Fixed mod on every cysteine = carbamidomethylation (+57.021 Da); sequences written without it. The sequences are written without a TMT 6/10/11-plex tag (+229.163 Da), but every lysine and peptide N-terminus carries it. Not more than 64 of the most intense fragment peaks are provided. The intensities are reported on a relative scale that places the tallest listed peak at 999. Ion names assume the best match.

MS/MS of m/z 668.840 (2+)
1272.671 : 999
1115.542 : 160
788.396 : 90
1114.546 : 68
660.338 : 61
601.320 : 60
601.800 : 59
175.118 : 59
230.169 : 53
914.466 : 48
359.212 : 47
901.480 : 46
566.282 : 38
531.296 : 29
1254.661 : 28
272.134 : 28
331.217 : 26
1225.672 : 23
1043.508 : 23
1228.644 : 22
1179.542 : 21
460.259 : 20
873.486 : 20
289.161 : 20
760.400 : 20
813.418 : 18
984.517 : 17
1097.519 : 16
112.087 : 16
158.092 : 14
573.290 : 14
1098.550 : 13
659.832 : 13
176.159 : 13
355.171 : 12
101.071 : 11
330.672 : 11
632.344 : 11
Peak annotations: y(1) (175.12); y(2) (289.16); b(1) (359.21); b(2) (460.26); b(3) (531.30); b(4) (660.34); b(5) (788.40); b(6) (901.48); y(1)-NH3 (158.09); y(2)-NH3 (272.13); y(7)-CH4SO (813.42); y(8)-CH4SO (914.47); b(7)-CH4SO (984.52); a(1) (331.22); a(4) (632.34); a(5) (760.40); a(6) (873.49); prec-H2O^2+ (659.83); imm(Q) (101.07); imm(R-NH3) (112.09); tag ion (230.17)
Potential peptides:
* ETAEQLM[+15.9949]NR (confidence 99%)
Mods: oxidation on M7
Formula: C51[13C]4H94N15[15N]O20S
Calculated mass: 1335.6656 Da
Share of listed intensity explained: 30%
Bond coverage: 8 of 8
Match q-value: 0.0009
Protein match: VWFA domain-containing protein (NEMVEDRAFT_v1g207953, A7S7E3)
Protein's organism: Nematostella vectensis

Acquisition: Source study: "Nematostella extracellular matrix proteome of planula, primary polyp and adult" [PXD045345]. In terms of species, the sample is from Nematostella vectensis. Experimental condition: material: decellularized mesoglea (extracellular matrix). The protease here was trypsin. MS instrument: Q Exactive.